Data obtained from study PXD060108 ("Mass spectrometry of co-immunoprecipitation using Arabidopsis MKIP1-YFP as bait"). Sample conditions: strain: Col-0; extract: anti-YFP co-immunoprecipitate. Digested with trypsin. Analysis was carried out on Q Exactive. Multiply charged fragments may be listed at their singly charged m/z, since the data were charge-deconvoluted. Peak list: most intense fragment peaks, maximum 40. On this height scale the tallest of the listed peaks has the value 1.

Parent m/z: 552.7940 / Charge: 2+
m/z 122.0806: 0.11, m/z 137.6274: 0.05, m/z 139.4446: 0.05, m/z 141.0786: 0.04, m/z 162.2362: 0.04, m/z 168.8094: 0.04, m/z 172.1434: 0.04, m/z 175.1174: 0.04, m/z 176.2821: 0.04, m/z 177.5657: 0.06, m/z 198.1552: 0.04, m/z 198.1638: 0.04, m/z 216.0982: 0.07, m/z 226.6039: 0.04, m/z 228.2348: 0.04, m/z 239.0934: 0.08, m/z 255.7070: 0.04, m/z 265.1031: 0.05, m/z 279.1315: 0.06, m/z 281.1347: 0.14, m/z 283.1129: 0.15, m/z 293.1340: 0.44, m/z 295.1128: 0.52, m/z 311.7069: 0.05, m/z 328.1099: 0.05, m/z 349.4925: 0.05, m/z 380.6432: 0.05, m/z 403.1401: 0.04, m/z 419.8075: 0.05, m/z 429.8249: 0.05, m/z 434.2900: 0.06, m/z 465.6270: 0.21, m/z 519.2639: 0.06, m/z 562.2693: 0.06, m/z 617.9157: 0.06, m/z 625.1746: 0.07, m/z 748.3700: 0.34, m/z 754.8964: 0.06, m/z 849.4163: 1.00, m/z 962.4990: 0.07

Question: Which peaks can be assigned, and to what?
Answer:
175.1174	y(1)
519.2639	y(4)
748.3700	y(6)
849.4163	y(7)
962.4990	y(8)

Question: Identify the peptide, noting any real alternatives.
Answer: AAITTQSAWR, 0.99

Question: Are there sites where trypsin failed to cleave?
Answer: It has none.

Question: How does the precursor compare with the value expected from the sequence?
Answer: Compared with the calculated m/z (552.7935), the error amounts to +1.0 ppm.

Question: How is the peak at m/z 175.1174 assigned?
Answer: For m/z 175.1174, the assignment is y(1): the last residue (R), charge 1+.

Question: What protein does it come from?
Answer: Myosin-13 (XI-G, F4IUG9), residues 862 to 871; number of other genes with the same peptide: 11.